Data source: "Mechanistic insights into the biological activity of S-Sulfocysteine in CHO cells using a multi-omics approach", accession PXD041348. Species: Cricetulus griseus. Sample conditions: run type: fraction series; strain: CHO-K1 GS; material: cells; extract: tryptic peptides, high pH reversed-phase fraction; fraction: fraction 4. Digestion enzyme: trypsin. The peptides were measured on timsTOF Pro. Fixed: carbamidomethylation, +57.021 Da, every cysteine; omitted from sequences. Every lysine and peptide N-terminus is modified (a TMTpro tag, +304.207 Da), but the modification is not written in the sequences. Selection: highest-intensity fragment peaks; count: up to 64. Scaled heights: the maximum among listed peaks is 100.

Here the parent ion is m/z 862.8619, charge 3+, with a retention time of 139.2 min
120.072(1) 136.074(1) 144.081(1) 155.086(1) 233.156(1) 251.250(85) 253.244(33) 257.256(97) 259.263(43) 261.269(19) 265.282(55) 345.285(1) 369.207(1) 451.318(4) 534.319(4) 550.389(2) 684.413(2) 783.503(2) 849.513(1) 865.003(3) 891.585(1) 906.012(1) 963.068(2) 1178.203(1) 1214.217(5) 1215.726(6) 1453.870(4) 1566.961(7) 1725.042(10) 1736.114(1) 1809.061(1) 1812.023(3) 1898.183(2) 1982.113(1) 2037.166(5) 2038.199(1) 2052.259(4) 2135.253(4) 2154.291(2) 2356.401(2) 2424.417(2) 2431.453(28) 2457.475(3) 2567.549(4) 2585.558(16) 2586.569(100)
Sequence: GATPYGGIKLEDLIVK, probability 0.90
Molecular formula: C101[13C]21H203N21[15N]6O32; Explained intensity: 24%; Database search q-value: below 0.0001; Residues whose order the peaks leave open: G1-A2, P4-G6, G7-I8
Fragment annotation: {"y1": 451.318, "y2": 550.389, "y5": 891.585, "y8++": 783.503, "y10": 1736.114, "y14": 2154.291, "b3": 534.319, "b9": 1453.870, "b10": 1566.961, "b12++": 906.012, "b14": 2037.166, "prec": 2586.569, "Y immonium": 136.074}